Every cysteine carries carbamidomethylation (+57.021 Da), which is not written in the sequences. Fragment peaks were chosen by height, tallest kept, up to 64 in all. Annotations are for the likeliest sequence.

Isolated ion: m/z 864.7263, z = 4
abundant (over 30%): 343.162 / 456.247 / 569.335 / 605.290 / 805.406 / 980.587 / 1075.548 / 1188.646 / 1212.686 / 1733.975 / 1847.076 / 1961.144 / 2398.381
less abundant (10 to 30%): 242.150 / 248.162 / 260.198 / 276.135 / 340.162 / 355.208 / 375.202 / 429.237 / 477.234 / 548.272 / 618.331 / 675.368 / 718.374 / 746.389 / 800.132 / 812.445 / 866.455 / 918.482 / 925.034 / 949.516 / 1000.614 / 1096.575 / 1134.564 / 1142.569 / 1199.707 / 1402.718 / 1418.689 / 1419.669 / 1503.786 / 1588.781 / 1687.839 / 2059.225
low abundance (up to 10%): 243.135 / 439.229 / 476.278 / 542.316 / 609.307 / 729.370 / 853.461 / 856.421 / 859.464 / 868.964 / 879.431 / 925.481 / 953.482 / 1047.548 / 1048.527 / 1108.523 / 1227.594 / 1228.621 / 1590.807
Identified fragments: y2 260.20, y9 1000.61, y11 1212.69, y12++ 675.37, y16 1733.98, y17 1847.08, y18++ 980.59, y19 2059.23, y22 2398.38, y22++ 1199.71, y22+++ 800.13, y23+++ 853.46, y25+++ 925.48, b3 343.16, b4 456.25, b5 569.34, int(QI) 242.15, int(LE) 243.14, int(PNQ) 340.16, int(PNQV) 439.23
Proposed sequence: DVQIILESCPNQVILGTILHPN(deam)GNITELLLK, 0.85 / something unlisted, 0.15
Modifications: deamidation on N22
Formula: C154H259N39O48S
Precursor mass error: +0.4 ppm
Matched intensity: 47%
Bond coverage: 14 of 30
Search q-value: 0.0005

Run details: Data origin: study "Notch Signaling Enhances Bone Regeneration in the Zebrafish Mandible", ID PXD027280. The sample was prepared from Danio rerio. Homogenized mandible tissue protein (200 µg) digested by FASP with LysC and trypsin, C18 desalted; nanoUPLC 180 min reversed-phase gradient on Q Exactive HF, positive ESI, Top15 data-dependent HCD. Experimental condition: material: regenerating mandible tissue. The protein sample was treated with trypsin for digestion. Source instrument: Q Exactive HF. Fragment m/z values are singly charged equivalents where a charge could be assigned, and as recorded otherwise.